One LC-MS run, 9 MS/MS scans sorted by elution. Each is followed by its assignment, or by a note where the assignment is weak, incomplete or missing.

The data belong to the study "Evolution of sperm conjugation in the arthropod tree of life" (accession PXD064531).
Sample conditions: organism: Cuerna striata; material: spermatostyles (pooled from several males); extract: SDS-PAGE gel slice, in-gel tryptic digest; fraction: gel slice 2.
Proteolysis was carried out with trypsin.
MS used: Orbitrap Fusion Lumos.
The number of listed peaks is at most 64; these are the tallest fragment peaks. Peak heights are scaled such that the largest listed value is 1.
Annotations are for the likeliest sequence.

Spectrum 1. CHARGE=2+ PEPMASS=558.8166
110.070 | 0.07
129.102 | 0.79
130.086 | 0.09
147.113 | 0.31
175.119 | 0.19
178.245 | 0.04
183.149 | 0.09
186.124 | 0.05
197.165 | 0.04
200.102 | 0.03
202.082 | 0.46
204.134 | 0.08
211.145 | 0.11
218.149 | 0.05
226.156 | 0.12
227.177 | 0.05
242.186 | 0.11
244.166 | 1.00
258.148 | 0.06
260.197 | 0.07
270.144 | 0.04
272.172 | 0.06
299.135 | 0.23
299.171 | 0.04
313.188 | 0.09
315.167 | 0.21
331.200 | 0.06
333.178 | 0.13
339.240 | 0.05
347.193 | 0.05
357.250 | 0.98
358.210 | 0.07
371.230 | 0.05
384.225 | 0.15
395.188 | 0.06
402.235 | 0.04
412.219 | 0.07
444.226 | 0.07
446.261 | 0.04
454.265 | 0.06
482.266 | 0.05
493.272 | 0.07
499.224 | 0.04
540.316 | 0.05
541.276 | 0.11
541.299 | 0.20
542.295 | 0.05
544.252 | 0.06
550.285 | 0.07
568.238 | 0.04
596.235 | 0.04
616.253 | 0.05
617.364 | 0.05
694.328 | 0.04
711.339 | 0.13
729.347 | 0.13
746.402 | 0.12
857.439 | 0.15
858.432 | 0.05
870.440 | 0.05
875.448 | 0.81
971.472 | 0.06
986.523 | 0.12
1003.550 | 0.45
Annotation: no assignments
What it could be: unknown

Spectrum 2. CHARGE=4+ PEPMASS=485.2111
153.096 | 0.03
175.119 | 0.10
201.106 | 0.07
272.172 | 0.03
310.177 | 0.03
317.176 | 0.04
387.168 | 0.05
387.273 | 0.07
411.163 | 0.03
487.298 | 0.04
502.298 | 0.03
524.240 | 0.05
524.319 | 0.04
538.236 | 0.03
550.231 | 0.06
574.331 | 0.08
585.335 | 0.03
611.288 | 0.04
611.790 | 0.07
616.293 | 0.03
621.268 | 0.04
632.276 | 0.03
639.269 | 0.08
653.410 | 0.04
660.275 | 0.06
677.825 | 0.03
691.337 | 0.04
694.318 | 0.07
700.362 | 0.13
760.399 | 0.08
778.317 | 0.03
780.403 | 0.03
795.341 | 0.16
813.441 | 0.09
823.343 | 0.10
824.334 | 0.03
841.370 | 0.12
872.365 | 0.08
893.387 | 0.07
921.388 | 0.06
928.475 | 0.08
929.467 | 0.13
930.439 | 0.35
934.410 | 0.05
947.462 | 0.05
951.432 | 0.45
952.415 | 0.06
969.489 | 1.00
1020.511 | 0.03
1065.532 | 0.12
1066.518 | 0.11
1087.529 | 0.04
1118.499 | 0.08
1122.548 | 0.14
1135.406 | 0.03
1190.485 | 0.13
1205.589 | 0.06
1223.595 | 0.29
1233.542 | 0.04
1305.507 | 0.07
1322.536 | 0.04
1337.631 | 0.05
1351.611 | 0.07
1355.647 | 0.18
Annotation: no assignments
What it could be: not identified

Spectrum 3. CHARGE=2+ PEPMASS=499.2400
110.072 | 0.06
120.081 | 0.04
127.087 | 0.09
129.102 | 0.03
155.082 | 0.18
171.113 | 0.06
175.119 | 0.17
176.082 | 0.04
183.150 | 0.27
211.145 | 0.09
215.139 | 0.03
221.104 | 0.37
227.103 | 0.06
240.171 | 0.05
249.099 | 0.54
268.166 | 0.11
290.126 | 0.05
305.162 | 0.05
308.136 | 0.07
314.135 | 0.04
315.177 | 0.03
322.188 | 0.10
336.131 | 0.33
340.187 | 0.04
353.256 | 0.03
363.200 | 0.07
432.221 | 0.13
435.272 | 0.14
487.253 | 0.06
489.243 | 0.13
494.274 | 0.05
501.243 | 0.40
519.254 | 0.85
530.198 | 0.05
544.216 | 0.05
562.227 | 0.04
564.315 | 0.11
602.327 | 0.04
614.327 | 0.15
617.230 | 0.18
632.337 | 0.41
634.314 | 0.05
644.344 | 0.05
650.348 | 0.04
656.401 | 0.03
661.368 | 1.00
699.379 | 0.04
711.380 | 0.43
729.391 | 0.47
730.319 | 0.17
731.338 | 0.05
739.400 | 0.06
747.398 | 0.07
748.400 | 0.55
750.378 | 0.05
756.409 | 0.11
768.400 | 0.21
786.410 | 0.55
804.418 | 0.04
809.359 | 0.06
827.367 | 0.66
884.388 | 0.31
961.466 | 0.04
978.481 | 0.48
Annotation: 175.119 = y_1, 363.200 = y_3, 530.198 = y_4, 617.230 = y_5, 730.319 = y_6, 827.367 = y_7, 884.388 = y_8, 171.113 = b_2, 268.166 = b_3, 432.221 = y_4-H3PO4, 519.254 = y_5-H3PO4, 632.337 = y_6-H3PO4, 729.391 = y_7-H3PO4, 809.359 = y_7-H2O, 786.410 = y_8-H3PO4, 240.171 = a_3
What it could be: {"IGPLSS[+79.9663]TSR": "95%"}

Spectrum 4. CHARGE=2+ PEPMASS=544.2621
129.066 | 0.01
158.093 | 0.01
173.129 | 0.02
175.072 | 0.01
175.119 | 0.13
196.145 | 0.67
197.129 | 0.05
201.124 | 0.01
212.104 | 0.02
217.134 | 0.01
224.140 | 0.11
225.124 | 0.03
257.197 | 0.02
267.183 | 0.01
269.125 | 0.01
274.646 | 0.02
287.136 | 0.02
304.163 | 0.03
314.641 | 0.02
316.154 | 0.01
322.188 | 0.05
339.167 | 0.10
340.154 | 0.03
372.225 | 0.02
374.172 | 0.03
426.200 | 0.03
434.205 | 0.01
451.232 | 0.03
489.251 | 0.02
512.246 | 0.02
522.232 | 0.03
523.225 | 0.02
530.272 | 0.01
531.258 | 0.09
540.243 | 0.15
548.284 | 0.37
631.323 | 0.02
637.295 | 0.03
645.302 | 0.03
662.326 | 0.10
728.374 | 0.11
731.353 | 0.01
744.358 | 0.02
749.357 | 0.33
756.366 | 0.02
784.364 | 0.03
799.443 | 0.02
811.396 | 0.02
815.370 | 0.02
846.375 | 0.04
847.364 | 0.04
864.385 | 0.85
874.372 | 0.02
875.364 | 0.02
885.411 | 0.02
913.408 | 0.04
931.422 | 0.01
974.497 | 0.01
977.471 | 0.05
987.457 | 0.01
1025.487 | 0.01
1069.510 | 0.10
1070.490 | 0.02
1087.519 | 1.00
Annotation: no assignments
What it could be: no peptide assigned

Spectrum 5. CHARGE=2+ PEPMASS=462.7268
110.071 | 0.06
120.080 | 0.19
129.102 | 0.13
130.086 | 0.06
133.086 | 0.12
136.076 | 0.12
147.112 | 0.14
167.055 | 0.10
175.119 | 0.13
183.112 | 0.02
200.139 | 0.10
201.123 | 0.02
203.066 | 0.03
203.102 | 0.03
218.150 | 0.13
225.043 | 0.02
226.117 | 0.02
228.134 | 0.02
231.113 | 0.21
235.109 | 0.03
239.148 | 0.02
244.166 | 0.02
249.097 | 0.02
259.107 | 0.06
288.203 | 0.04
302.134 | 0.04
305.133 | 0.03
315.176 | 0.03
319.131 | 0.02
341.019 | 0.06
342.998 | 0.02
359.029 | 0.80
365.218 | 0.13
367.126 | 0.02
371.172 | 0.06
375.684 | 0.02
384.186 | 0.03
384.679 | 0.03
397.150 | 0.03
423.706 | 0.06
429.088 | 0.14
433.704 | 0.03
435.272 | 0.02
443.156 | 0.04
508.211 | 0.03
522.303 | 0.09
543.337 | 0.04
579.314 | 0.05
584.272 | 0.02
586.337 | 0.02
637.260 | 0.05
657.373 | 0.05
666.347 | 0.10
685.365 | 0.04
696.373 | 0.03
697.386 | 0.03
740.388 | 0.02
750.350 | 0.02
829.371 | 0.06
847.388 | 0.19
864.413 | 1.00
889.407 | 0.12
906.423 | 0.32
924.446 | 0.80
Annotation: 175.119 = y_1, 288.203 = y_2, 228.134 = b_2, 508.211 = b_4, 637.260 = b_5, 200.139 = a_2, 367.126 = a_3, 924.446 = p
What it could be: {"NLELELR with a calcium ion in place of two protons (+37.947 Da); the site is not settled": "25%"}

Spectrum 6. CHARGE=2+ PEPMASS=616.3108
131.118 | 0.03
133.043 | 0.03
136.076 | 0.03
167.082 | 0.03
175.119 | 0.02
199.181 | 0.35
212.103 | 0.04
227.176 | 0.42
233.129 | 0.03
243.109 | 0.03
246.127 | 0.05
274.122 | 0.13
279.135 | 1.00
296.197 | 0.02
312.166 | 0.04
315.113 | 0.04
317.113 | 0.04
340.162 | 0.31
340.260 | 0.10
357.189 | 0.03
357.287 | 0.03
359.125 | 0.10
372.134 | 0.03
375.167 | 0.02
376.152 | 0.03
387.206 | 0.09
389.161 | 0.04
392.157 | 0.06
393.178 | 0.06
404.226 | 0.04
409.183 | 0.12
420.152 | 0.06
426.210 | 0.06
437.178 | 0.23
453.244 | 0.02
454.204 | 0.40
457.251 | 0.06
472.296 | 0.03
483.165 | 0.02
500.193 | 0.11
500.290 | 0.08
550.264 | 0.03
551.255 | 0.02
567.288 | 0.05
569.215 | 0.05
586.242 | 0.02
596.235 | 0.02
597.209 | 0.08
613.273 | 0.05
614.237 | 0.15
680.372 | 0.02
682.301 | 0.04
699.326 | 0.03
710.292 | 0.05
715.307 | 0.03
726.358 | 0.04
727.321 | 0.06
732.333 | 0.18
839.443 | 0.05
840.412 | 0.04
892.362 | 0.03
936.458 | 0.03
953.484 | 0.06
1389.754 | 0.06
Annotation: 279.135 = y_2, 393.178 = y_3, 732.333 = y_7, 892.362 = y_8, 227.176 = b_2, 340.260 = b_3, 500.290 = b_4, 839.443 = b_8, 953.484 = b_9, 375.167 = y_3-H2O, 376.152 = y_3-NH3, 715.307 = y_7-NH3, 936.458 = b_9-NH3, 199.181 = a_2, 472.296 = a_4, 212.103 = NP internal, 243.109 = QN internal, 246.127 = IC[+57.0215]-CO internal, 274.122 = IC[+57.0215] internal, 315.113 = C[+57.0215]PG internal, 340.162 = QNP internal, 372.134 = C[+57.0215]PGG internal, 387.206 = IIC[+57.0215] internal, 454.204 = PGGQN internal, 551.255 = PGGQNP internal, 133.043 = imm(C(cam)), 136.076 = imm(Y)
What it could be: {"IIIC[+57.0215]PGGQNPY": "99%"}

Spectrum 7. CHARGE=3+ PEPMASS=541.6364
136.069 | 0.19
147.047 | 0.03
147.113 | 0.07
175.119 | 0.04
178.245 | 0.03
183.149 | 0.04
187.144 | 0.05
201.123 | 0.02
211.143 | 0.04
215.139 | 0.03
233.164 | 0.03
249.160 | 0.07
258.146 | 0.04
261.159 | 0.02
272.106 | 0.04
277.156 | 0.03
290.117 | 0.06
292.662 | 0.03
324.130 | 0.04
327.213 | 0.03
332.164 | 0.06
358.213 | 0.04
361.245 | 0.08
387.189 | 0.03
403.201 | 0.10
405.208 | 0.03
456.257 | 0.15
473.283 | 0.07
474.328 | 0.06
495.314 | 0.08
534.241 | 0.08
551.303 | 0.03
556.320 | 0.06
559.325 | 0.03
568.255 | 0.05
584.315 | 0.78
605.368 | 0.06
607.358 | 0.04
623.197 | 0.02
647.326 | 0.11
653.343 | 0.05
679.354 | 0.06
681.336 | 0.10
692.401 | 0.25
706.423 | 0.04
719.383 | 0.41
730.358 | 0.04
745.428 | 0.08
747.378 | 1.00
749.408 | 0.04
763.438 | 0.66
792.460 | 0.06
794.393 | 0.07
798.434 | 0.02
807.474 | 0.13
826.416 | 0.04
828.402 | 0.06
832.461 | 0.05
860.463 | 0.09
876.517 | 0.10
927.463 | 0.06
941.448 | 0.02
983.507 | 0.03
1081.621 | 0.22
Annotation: 147.113 = y_1, 361.245 = y_3, 474.328 = y_4, 605.368 = y_5, 692.401 = y_6, 763.438 = y_7, 876.517 = y_8, 327.213 = b_2, 456.257 = b_3, 584.315 = b_4, 292.662 = b_4^2, 747.378 = b_5, 860.463 = b_6, 745.428 = y_7-H2O, 730.358 = b_5-NH3, 556.320 = a_4, 719.383 = a_5, 832.461 = a_6, 187.144 = LT-CO internal, 215.139 = LT internal, 249.160 = YI-CO internal, 272.106 = ASM-H2O internal, 277.156 = YI internal, 290.117 = ASM internal, 332.164 = SML internal, 358.213 = MLL internal, 403.201 = IASM internal
What it could be: {"[+57.0215]-RIEQYIASMLLTK": "75%"}

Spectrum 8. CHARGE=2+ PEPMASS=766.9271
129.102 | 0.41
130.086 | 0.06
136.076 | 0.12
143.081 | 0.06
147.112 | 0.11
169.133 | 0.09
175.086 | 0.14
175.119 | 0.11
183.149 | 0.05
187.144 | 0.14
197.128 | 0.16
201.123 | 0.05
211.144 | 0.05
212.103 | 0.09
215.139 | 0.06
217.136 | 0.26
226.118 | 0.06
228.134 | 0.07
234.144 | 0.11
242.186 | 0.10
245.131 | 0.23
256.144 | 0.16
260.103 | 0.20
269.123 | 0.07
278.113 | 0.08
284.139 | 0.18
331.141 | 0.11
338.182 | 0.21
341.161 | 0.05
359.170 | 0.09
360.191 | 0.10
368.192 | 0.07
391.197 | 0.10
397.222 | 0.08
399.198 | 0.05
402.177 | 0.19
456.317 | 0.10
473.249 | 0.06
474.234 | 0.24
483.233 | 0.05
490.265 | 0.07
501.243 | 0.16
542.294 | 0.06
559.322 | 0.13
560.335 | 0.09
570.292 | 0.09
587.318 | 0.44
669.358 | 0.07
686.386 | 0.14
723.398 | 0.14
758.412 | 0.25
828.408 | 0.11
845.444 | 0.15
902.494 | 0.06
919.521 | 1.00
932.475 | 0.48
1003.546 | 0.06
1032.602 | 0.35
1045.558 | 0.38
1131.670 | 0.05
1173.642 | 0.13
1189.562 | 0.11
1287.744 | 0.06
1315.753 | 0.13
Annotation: 147.112 = y_1, 234.144 = y_2, 560.335 = y_5, 723.398 = y_6, 919.521 = y_8, 1032.602 = y_9, 1131.670 = y_10, 143.081 = b_2, 402.177 = b_4, 501.243 = b_5, 129.102 = y_1-H2O, 130.086 = y_1-NH3, 902.494 = y_8-NH3, 483.233 = b_5-H2O, 473.249 = a_5, 758.412 = p-NH3^2, 331.141 = AGW[+15.9949] internal, 359.170 = GW[+15.9949]V internal, 360.191 = PVY internal, 391.197 = YNL internal, 474.234 = PVYN internal, 490.265 = VYNL internal, 587.318 = PVYNL internal, 686.386 = PVYNLV internal, 136.076 = imm(Y)
What it could be: {"AAGW[+15.9949]VIPVYNLVSK": "75%"}

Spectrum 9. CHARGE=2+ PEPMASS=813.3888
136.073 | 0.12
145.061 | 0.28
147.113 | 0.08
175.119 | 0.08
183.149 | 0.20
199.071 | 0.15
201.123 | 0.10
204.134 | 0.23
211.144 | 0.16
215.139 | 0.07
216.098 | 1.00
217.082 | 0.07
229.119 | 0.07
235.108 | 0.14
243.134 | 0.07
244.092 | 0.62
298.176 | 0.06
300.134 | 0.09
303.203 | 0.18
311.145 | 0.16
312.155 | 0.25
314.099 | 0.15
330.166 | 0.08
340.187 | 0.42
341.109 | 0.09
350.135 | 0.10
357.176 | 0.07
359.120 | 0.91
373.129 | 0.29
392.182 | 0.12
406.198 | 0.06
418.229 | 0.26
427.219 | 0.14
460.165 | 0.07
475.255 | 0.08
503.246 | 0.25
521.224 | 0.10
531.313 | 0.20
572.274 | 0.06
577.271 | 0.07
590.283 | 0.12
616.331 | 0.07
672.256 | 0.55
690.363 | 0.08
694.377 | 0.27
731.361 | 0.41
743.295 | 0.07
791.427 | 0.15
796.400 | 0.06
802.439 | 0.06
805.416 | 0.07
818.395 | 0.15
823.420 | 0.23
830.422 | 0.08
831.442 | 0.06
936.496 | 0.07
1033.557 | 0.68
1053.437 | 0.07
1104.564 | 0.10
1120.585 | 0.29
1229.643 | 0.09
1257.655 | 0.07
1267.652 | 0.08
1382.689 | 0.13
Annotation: 147.113 = y_1, 204.134 = y_2, 303.203 = y_3, 418.229 = y_4, 531.313 = y_5, 694.377 = y_6, 823.420 = y_7, 936.496 = y_8, 1033.557 = y_9, 1120.585 = y_10, 1267.652 = y_11, 1382.689 = y_12, 244.092 = b_2, 359.120 = b_3, 805.416 = y_7-H2O, 341.109 = b_3-H2O, 672.256 = b_6-H2O, 145.061 = a_1, 216.098 = a_2, 183.149 = PI-CO internal, 201.123 = LD-CO internal, 211.144 = PI internal, 215.139 = IE-CO internal, 229.119 = LD internal, 235.108 = FS internal, 243.134 = IE internal, 298.176 = SPI internal, 340.187 = PIE internal, 350.135 = DFS internal, 392.182 = YLD internal, 406.198 = IEY internal, 427.219 = SPIE internal, 503.246 = PIEY internal, 521.224 = EYLD internal, 616.331 = PIEYL internal, 731.361 = PIEYLD internal, 136.073 = imm(Y)
What it could be: {"[+57.0215]-DADFSPIEYLDVGK": "60%", "D[+57.0215]ADFSPIEYLDVGK": "10%"}
The fragments leave the site open.